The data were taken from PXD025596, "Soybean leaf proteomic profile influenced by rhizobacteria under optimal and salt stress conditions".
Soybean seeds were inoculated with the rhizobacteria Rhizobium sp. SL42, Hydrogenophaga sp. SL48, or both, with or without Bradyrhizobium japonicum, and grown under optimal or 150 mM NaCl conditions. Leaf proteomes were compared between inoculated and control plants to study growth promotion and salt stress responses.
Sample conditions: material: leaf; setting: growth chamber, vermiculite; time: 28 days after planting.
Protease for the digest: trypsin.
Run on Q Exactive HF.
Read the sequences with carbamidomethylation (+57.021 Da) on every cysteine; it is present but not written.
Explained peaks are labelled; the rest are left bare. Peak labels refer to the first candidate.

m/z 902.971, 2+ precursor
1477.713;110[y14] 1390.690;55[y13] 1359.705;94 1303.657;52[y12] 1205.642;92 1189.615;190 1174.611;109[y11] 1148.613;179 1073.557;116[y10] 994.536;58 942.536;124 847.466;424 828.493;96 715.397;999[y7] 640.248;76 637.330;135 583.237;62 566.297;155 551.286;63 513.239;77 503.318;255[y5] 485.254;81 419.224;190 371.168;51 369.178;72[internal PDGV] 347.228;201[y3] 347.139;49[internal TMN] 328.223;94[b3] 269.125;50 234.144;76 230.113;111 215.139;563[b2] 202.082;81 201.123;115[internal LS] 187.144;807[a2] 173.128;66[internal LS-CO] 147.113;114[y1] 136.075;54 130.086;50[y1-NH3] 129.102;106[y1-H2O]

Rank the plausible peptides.
* TILSSETMNIPDGVSIK | 99%

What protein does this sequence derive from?
Large ribosomal subunit protein uL6 alpha-beta domain-containing protein (LOC100810611, C6TJH2), residues 3 to 19.

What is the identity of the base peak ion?
The ion y7 accounts for m/z 715.397: the last 7 residues (PDGVSIK), charge 1+.